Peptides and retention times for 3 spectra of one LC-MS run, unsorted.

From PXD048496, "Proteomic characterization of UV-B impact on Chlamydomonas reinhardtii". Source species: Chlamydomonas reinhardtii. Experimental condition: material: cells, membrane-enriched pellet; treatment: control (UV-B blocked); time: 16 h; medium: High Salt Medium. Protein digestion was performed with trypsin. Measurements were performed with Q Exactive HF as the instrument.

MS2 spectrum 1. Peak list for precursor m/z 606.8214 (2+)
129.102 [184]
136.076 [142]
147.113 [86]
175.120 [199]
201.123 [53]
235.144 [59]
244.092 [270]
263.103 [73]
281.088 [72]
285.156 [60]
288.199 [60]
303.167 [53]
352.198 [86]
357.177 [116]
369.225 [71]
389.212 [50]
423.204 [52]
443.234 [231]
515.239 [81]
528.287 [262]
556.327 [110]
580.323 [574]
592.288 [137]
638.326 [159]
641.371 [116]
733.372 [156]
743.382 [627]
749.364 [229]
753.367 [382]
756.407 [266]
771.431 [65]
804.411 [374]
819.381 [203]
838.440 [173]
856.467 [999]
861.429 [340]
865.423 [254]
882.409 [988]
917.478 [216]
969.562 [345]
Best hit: DQILYPNPPR
Probability correct: 0.99
Marked peaks: 856.467 is y7 | 743.382 is y6 | 580.323 is y5 | 969.562 is y8 | 244.092 is b2 | 175.120 is y1 | 136.076 is Imm-Y | 357.177 is b3 | 352.198 is y3-NH3 | 369.225 is y3
Recorded at 22.8 min

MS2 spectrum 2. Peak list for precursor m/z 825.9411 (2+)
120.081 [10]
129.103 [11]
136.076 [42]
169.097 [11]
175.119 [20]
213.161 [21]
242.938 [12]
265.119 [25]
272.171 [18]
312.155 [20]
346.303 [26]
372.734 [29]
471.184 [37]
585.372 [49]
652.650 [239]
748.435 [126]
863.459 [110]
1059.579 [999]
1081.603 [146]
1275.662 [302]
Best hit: VLYTDPVDYLVTPR
Probability correct: 0.99
Marked peaks: 1059.579 is y9 | 1275.662 is y11 | 748.435 is y6 | 863.459 is y7 | 585.372 is y5 | 136.076 is Imm-Y | 265.119 is int(YT) | 213.161 is b2 | 175.119 is y1 | 312.155 is int(DPV) | 272.171 is y2
Recorded at 73.9 min

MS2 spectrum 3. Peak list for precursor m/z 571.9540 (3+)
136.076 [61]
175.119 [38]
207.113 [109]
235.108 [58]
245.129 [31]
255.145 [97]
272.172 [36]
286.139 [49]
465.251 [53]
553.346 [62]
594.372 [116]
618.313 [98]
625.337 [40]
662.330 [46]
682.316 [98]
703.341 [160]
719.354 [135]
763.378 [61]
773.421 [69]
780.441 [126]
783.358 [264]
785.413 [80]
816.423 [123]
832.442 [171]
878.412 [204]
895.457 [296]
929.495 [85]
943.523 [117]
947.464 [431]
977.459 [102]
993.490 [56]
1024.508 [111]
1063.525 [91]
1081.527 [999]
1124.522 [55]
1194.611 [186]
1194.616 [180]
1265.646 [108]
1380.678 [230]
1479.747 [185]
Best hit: AYVDALGEDADKYKR
Probability correct: 0.99
Marked peaks: 1081.527 is y9 | 895.457 is y7 | 1380.678 is y12 | 1194.611 is y10 | 1479.747 is y13 | 780.441 is y6 | 594.372 is y4 | 1024.508 is y8 | 207.113 is a2 | 1265.646 is y11 | 1063.525 is y9-H2O | 136.076 is Imm-Y | 235.108 is b2 | 286.139 is int(VDA) | 175.119 is y1
Recorded at 17.0 min